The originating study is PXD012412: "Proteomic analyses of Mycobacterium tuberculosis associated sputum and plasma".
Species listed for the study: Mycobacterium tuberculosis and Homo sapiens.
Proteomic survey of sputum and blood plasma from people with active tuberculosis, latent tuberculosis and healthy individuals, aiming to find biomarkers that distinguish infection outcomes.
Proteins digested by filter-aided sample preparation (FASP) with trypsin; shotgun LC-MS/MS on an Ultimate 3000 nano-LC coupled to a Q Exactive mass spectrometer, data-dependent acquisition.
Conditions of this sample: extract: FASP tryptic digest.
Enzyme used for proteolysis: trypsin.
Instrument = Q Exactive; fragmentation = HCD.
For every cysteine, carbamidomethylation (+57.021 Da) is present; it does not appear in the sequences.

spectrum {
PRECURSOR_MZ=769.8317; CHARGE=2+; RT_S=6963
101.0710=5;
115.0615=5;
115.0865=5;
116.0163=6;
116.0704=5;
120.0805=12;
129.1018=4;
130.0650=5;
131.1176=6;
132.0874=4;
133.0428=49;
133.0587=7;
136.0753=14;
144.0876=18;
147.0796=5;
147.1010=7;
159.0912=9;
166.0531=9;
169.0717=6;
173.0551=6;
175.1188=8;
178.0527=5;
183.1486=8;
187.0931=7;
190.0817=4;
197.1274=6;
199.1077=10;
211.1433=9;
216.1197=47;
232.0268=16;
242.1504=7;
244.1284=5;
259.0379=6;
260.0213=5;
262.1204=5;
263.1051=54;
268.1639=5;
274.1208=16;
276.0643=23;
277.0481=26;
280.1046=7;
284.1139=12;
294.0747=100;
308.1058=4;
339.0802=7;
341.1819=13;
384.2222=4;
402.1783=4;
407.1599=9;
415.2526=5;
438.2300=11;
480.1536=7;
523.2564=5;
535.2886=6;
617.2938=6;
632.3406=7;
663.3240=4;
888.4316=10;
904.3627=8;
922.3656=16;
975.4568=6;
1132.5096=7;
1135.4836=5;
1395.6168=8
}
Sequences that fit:
#1 AGICFGDSGGPLICD (0.90)
PTMs: only the fixed ones; Molecular formula: C64H99N17O23S2; Theoretical neutral mass: 1537.6541 Da; Precursor error: -3.4 ppm; Explained intensity: 35%; Bonds covered: 5 of 14; Source protein: Myeloblastin (PRTN3, P24158); Position in protein: 196-210; Residues whose order the peaks leave open: A1-I3, F5-G10, P11-L12, C14-D15
Annotated peaks: 101.0710 a2, 120.0805 imm. F, 133.0428 imm. C(cam), 242.1504 b3, 268.1639 internal-GPL, 276.0643 y2-18, 294.0747 y2, 402.1783 b4, 407.1599 y3, 480.1536 internal-CFGD, 617.2938 y5, 904.3627 b10-18, 922.3656 b10, 1132.5096 b12